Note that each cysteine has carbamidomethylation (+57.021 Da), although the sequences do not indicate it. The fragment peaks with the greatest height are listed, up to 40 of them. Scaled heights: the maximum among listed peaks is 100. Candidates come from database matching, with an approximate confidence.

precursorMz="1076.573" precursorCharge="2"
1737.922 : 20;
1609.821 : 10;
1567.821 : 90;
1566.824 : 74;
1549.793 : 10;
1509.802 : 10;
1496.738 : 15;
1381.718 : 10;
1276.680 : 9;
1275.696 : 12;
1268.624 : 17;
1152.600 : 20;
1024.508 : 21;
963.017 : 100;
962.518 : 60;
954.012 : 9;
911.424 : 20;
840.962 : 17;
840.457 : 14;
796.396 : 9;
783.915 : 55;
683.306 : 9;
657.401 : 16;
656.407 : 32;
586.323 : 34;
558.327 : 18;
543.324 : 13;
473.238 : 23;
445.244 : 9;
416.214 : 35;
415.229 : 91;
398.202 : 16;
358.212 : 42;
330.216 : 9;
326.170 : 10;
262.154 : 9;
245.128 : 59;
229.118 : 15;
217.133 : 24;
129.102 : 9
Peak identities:
* 415.229 = y4
* 543.324 = y5 +K
* 656.407 = y6 +L
* 1275.696 = y11
* 1566.824 = y14 +PGH
* 783.915 = y14^2
* 840.457 = y15^2 +L
* 962.518 = y17^2 +PF
* 229.118 = b2 +VE
* 326.170 = b3 +P
* 473.238 = b4 +F
* 586.323 = b5 +L
* 1268.624 = b11
* 1381.718 = b12 +L
* 1496.738 = b13 +D
* 1609.821 = b14 +L
* 1737.922 = b15 +K
* 129.102 = y1-18
* 398.202 = y4-17
* 1549.793 = y14-17
* 954.012 = y17-17^2
* 445.244 = a4
* 558.327 = a5
* 217.133 = PF-28 internal
* 245.128 = PF internal
* 358.212 = PFL internal
* 840.962 = y15^2 13C
* 963.017 = y17^2 13C
* 1567.821 = y14 13C
Candidates, best first: {"VEPFLPGHYEVLDLKPNGK": "very strong, 99%"}
Calculated monoisotopic mass: 2151.1364 Da
Explained intensity: 84%
Protein match: Asparagine synthetase [glutamine-hydrolyzing] (ASNS, P08243)
Organism: Homo sapiens
Observed mass: 2151.131 Da

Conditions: The sample comes from Homo sapiens. The protein sample was treated with trypsin for digestion. Fragmentation = HCD.